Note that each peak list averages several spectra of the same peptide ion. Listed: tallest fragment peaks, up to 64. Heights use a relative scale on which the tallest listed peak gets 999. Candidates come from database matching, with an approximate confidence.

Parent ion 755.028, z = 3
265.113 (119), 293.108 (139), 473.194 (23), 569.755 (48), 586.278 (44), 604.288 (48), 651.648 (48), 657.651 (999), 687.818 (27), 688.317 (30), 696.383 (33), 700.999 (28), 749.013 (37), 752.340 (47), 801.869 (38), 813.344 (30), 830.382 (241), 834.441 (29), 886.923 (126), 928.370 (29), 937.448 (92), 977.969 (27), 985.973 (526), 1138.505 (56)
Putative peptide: YEPTIGVEVHPLDFSTNC(cam)GK
Confidence: very high, 99%
Modified residues: carbamidomethylation on C18 | Formula: C100H151N25O33S | Intensity explained: 94% | Bonds covered: 10 of 19 | Order not shown by the fragments: Y1-E2, V9-H10, P11-L12, F14-K20
Peak annotations: 657.651 (y_18+++); 985.973 (y_18++); 830.382 (y_15++); 293.108 (b_2+); 886.923 (y_16++); 265.113 (a_2+); 937.448 (y_17++); 1138.505 (y_10+); 604.288 (b_5+); 569.755 (y_10++); 752.340 (y_13++); 586.278 (b_5-H2O+); 801.869 (y_14++); 749.013 (p-H2O+++); 813.344 (y_7+); 688.317 (y_12++ M+1); 928.370 (y_8+); 687.818 (y_12++); 473.194 (b_4-H2O+)

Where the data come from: The sample was taken from Zea mays. Fragment ions were generated by CID.